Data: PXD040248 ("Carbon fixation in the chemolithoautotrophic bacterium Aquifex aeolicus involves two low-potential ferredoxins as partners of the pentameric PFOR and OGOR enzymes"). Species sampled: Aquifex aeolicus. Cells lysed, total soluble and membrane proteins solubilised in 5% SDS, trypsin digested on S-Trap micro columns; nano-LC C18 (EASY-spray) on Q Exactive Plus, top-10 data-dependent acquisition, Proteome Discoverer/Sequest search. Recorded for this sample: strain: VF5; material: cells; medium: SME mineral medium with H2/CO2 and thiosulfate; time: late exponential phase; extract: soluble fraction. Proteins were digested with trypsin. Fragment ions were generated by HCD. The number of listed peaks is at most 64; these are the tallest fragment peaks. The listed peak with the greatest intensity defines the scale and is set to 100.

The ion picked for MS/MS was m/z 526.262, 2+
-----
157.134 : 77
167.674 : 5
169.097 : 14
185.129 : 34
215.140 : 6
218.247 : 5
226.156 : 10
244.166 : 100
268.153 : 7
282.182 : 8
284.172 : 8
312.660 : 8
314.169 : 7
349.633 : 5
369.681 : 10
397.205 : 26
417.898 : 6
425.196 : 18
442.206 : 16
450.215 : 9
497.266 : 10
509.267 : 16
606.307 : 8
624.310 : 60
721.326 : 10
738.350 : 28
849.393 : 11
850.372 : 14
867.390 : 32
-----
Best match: ALENPENHK
Est. probability: 99%
Modifications: none
Formula: C44H70N14O16
Theoretical neutral mass: 1050.5094 Da
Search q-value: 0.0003
Precursor neutral mass: 1050.509 Da
Order taken from the database: A1-L2, P5-N7, H8-K9
Annotation: [(157.134, "a2"), (185.129, "b2"), (284.172, "y2"), (312.660, "y5²⁺"), (314.169, "b3"), (369.681, "y6²⁺"), (425.196, "y7-H2O²⁺"), (606.307, "y5-H2O"), (624.310, "y5"), (721.326, "y6-NH3"), (738.350, "y6"), (849.393, "y7-H2O"), (850.372, "y7-NH3"), (867.390, "y7")]